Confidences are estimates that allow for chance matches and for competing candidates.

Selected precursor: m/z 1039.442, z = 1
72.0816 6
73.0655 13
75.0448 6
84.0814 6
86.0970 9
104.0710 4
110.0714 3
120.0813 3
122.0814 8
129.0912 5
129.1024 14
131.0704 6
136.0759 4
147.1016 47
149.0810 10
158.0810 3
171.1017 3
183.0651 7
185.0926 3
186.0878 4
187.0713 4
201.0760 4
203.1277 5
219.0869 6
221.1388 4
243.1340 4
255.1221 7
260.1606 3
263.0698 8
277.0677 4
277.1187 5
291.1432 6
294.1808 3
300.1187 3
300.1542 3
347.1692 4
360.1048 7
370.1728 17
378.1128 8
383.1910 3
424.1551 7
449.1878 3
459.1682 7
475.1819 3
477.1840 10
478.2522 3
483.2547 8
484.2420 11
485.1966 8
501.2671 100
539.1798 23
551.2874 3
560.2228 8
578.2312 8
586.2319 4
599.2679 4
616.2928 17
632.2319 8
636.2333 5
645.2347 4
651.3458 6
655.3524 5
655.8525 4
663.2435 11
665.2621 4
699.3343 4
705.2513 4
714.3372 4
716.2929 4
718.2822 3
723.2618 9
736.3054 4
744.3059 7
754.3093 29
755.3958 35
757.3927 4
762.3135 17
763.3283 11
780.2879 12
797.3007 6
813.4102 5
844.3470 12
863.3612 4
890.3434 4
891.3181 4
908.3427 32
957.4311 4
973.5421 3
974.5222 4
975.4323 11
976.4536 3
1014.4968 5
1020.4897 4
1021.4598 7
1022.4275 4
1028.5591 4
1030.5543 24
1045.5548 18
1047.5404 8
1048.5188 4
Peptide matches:
#1 FEM[Oxidation]DPSGQL: 0.99
Modifications: oxidation on M3 | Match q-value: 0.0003 | Source protein: Splicing factor 3B subunit 3 (SF3B3, Q15393) | Position in protein: 566-574 | Taxon: Homo sapiens | Neutral mass: 1038.435 Da
Fragment assignments: 260.1606 is y(2)+; 501.2671 is y(5)+; 616.2928 is y(6)+; 763.3283 is y(7)+; 277.1187 is b(2)+; 424.1551 is b(3)+; 539.1798 is b(4)+; 636.2333 is b(5)+; 723.2618 is b(6)+; 780.2879 is b(7)+; 908.3427 is b(8)+; 483.2547 is y(5)-H2O+; 484.2420 is y(5)-NH3+; 599.2679 is y(6)-NH3+; 699.3343 is y(7)-CH4SO+; 475.1819 is b(4)-CH4SO+; 705.2513 is b(6)-H2O+; 716.2929 is b(7)-CH4SO+; 844.3470 is b(8)-CH4SO+; 890.3434 is b(8)-H2O+; 891.3181 is b(8)-NH3+; 300.1187 is DPS internal; 370.1728 is PSGQ internal; 86.0970 is imm. L/I; 120.0813 is imm. F

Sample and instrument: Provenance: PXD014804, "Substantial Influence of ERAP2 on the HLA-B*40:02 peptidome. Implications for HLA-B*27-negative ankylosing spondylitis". Sampled organism(s): Homo sapiens. The sample: strain: HMy2.C1R transfected with HLA-B*40:02; material: B lymphoblastoid cells; extract: HLA class I-bound peptides (W6/32 immunoaffinity, acid elution). The spectra come from peptides that were not subjected to protease digestion. The mass spectrometer used was Q Exactive, with HCD as the fragmentation method.